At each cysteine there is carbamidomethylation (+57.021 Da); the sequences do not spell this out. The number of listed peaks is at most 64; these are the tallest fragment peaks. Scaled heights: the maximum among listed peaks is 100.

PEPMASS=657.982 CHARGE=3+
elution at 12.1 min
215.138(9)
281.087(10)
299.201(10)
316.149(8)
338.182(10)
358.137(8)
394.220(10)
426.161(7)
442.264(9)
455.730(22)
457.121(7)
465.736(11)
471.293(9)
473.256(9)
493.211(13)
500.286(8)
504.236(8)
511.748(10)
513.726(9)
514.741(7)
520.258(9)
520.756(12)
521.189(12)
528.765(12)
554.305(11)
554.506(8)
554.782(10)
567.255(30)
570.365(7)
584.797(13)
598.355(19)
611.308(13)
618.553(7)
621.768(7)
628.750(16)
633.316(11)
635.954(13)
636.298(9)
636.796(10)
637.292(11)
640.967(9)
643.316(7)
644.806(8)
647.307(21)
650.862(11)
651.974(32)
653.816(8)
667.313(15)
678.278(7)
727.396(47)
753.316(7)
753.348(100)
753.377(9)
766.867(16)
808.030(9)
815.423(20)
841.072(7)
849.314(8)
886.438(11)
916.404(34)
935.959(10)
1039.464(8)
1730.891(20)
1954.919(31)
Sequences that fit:
1) KLGAEVDTNQYSVNDYR [very likely, 90%]
Formula: C84H130N24O31
Calculated mass: 1970.9334 Da
Backbone bonds with an ion: 6 of 16
Protein's organism: Saccharomyces cerevisiae
Precursor neutral mass: 1970.924 Da
Matched peaks:
316.149	internal VDT
338.182	y(2)
455.730	b(9)-H2O 2+
513.726	y(8)-H2O 2+
520.258	b(10)-NH3 2+
528.765	b(10) 2+
567.255	y(4)
570.365	a(6)
598.355	b(6)
621.768	y(10)-NH3 2+
644.806	b(12)-H2O 2+
651.974	prec-H2O 3+
653.816	b(12) 2+
753.348	y(6)
916.404	y(7)

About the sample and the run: Sampled organism(s): Saccharomyces cerevisiae. Conditions of this sample: strain: BY4741; material: isolated vacuoles; genotype: vps35 deletion; time: stationary phase. The sample was digested using trypsin. Spectra were acquired on timsTOF Pro.